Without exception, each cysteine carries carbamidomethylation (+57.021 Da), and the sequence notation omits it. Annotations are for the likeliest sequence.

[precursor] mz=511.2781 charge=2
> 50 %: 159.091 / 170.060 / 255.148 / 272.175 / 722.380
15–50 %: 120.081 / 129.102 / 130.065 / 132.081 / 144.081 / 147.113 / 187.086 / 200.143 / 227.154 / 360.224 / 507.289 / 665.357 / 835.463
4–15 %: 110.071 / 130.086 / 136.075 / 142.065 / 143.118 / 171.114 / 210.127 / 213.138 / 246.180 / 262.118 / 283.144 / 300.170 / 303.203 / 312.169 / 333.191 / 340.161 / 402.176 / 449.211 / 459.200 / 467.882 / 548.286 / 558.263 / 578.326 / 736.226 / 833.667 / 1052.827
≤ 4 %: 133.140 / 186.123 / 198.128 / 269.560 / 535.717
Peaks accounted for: {"y1 +K": 147.11, "y2 +V": 246.18, "y3 +G": 303.20, "y4 +G": 360.22, "y5 +F": 507.29, "y6 +A": 578.33, "y7 +S": 665.36, "y8 +G": 722.38, "y9 +L": 835.46, "b2 +WL": 300.17, "y1-H2O": 129.10, "y1-NH3": 130.09, "a2": 272.18, "internal LG-CO": 143.12, "internal LG": 171.11, "internal FGG": 262.12, "immonium F": 120.08, "immonium W": 159.09}
Best match: WLGSAFGGVK
Confidence in the match: very strong, 99%
Chemical formula: C49H72N12O12
Theoretical neutral mass: 1020.5393 Da
Mass error: +2.3 ppm
Explained intensity: 53%
Bond coverage: 9 of 9

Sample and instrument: The proteins had been digested by trypsin. Instrument and fragmentation method: Q Exactive, HCD.